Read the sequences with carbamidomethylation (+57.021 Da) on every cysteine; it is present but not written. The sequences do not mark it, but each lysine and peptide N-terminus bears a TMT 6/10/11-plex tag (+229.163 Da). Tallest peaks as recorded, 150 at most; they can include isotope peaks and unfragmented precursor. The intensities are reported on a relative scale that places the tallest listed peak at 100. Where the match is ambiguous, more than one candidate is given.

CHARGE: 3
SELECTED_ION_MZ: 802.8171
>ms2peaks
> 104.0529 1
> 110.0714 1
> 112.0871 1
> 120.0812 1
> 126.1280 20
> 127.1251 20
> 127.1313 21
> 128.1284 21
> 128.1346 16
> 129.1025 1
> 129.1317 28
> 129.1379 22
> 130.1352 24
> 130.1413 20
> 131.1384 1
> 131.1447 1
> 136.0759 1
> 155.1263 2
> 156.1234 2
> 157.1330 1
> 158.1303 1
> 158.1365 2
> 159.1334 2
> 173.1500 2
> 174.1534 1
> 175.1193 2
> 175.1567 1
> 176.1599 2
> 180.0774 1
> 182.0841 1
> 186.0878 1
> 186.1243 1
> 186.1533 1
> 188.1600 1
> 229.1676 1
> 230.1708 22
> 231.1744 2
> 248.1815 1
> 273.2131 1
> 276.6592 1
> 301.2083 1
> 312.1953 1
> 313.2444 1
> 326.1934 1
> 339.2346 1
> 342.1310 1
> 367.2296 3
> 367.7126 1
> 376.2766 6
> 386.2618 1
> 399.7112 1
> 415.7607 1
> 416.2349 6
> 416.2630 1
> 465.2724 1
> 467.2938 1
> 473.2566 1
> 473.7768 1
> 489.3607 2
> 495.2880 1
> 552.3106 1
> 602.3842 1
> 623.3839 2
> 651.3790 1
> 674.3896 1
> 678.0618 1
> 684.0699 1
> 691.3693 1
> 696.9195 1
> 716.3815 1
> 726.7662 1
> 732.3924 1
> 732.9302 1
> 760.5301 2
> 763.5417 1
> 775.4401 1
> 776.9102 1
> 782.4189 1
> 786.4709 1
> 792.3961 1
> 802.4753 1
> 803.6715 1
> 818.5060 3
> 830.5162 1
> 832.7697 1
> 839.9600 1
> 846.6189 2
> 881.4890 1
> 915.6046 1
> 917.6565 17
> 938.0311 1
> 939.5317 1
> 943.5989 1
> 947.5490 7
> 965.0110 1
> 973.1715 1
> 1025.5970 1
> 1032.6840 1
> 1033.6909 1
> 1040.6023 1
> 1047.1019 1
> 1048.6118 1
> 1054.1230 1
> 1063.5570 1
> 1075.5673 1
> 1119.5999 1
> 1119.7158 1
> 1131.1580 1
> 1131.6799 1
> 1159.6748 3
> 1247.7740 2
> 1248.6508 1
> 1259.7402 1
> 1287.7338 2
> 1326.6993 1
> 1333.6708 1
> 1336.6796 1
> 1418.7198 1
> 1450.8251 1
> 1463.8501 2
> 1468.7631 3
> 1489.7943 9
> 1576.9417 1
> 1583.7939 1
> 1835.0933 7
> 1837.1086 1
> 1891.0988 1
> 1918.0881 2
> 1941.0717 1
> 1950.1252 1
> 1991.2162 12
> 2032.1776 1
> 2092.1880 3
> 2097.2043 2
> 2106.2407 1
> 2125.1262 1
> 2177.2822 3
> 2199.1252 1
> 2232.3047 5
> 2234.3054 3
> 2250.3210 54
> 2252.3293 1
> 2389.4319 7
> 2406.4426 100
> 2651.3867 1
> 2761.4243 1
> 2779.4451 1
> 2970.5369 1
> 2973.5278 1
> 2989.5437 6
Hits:
- ADGKISEQSDAKLK - secure, 99%
Mods: only the fixed ones; Theoretical neutral mass: 2405.4301 Da; Error: -0.3 ppm; Explained intensity: 69%; Backbone bonds with an ion: 12 of 13; Protein match: ATP synthase F(1) complex subunit alpha, mitochondrial (ATP5F1A, P25705); Position in protein: 528-541; Taxon: Homo sapiens; Precursor neutral mass: 2405.429 Da; Order taken from the database: S6-E7
Annotated peaks:
- 126.1280: reporter
- 127.1251: reporter
- 127.1313: reporter
- 128.1284: reporter
- 128.1346: reporter
- 129.1317: reporter
- 129.1379: reporter
- 130.1352: reporter
- 130.1413: reporter
- 131.1384: reporter
- 131.1447: reporter
- 230.1708: tag ion
- 231.1744: tag ion M+1
- 273.2131: a(1)
- 301.2083: b(1)
- 376.2766: y(1)
- 415.7607: b(4)^2
- 416.2349: b(2)
- 473.2566: b(3)
- 489.3607: y(2)
- 830.5162: b(4)
- 846.6189: y(3)
- 915.6046: a(5)
- 917.6565: y(4)
- 943.5989: b(5)
- 1032.6840: y(5)
- 1033.6909: y(5) M+1
- 1119.7158: y(6)
- 1131.6799: a(7)
- 1159.6748: b(7)
- 1247.7740: y(7)
- 1259.7402: a(8)
- 1287.7338: b(8)
- 1463.8501: y(9)
- 1489.7943: b(10)
- 1576.9417: y(10)
- 1918.0881: b(12)
- 1991.2162: y(12)
- 2106.2407: y(13)
- 2406.4426: precursor

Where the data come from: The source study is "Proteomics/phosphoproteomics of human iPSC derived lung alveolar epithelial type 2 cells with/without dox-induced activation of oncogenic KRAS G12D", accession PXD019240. Sample from Homo sapiens. Cleaved with trypsin. The instrument was Q Exactive HF-X. Note that fragments of known charge are reported as if singly charged.